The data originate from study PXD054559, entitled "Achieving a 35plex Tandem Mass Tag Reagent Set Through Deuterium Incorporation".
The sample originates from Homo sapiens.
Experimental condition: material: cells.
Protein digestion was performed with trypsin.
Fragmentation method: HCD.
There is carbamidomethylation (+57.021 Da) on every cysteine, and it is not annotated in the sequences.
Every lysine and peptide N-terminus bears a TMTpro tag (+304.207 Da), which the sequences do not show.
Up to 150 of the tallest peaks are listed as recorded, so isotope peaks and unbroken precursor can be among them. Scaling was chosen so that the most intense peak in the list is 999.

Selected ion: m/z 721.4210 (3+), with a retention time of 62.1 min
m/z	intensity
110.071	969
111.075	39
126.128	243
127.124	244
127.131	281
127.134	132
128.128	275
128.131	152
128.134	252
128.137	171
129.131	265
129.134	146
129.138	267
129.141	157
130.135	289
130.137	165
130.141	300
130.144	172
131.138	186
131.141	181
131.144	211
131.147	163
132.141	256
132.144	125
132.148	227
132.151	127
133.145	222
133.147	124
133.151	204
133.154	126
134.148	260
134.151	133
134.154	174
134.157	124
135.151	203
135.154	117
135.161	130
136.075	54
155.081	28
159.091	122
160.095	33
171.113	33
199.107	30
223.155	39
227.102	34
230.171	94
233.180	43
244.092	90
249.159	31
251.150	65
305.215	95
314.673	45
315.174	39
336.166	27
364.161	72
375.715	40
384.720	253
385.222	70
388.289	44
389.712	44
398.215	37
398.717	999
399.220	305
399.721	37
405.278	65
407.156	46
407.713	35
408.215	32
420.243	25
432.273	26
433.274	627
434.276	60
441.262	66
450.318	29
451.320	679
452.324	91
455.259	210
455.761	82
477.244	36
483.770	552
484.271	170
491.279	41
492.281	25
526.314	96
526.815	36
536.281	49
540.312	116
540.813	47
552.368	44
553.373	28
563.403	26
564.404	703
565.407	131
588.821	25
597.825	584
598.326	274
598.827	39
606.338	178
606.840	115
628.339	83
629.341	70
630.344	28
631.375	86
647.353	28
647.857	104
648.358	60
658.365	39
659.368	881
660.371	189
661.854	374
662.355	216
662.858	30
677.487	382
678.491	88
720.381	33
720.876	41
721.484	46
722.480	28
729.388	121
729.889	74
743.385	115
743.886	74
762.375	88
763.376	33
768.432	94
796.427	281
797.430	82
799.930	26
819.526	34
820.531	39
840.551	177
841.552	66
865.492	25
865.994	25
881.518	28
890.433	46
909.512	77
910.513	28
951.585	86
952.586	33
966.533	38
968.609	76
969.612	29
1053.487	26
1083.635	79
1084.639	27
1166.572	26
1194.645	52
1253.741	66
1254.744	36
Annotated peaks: b4(2+) at 398.72, imm(H) at 110.07, b3 at 659.37, y2 at 564.40, y1 at 451.32, b1 at 433.27, b8(2+) at 597.83, b6(2+) at 483.77, y3 at 677.49, b9(2+) at 661.85, b4(2+) iso1 at 399.22, reporter ion at 130.14, reporter ion at 130.14, b4 at 796.43, reporter ion at 127.13, reporter ion at 128.13, b8(2+) iso1 at 598.33, reporter ion at 129.14, reporter ion at 129.13, reporter ion at 134.15, reporter ion at 132.14, reporter ion at 128.13, reporter ion at 127.12, reporter ion at 126.13, reporter ion at 132.15, reporter ion at 133.15, b9(2+) iso1 at 662.36, reporter ion at 131.14, b5(2+) at 455.26, reporter ion at 133.15, reporter ion at 135.15, b3 iso1 at 660.37, reporter ion at 131.14, reporter ion at 131.14, y4 at 840.55, reporter ion at 134.15, reporter ion at 130.14, reporter ion at 128.14, b6(2+) iso1 at 484.27, reporter ion at 130.14, reporter ion at 131.15, reporter ion at 129.14, reporter ion at 128.13, reporter ion at 129.13, reporter ion at 134.15, reporter ion at 127.13, y2 iso1 at 565.41, reporter ion at 135.16, reporter ion at 132.15, reporter ion at 133.15, reporter ion at 132.14, reporter ion at 133.15, reporter ion at 134.16, reporter ion at 135.15, b7(2+) at 540.31, b10(2+) at 743.39, intact tag at 305.22, a4 at 768.43, y1 iso1 at 452.32, DQ internal at 244.09, y3 iso1 at 678.49, a3 at 631.38, y5-NH3 at 951.59, b5(2+) iso1 at 455.76, b4 iso1 at 797.43, y6 at 1083.64, b5 at 909.51, y5 at 968.61, b10(2+) iso1 at 743.89, PEH internal at 364.16, y8 at 1253.74, y4 iso1 at 841.55, a1 at 405.28, HL internal at 251.15, b1 iso1 at 434.28, imm(Y) at 136.08, b8 at 1194.65, b7(2+) iso1 at 540.81, DQY internal at 407.16, b4-H2O(2+) at 389.71, imm(H) iso1 at 111.08, b8(2+) iso2 at 598.83, HL-CO internal at 223.16, b6 at 966.53, b4(2+) iso2 at 399.72, y8 iso1 at 1254.74, PEHL internal at 477.24, PE internal at 227.10, y5-NH3 iso1 at 952.59, LG internal at 171.11, PE-CO internal at 199.11, b9(2+) iso2 at 662.86, y5 iso1 at 969.61, PEHLGL internal at 647.35, b5 iso1 at 910.51, a5 at 881.52, y6 iso1 at 1084.64, b11(2+) at 799.93, y12(2+) at 865.49, b8-H2O(2+) at 588.82, y12(2+) iso1 at 865.99
Top candidate: QPEHLGLDQYIIK
Reliability: confident
Mods: only the fixed ones
Theoretical neutral mass: 2161.2392 Da
Error: +0.9 ppm
Cleavages seen: 11 of 12
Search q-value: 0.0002
Protein match: Calcium uptake protein 1, mitochondrial (MICU1, Q9BPX6)
Location: 162-174
Neutral mass: 2161.241 Da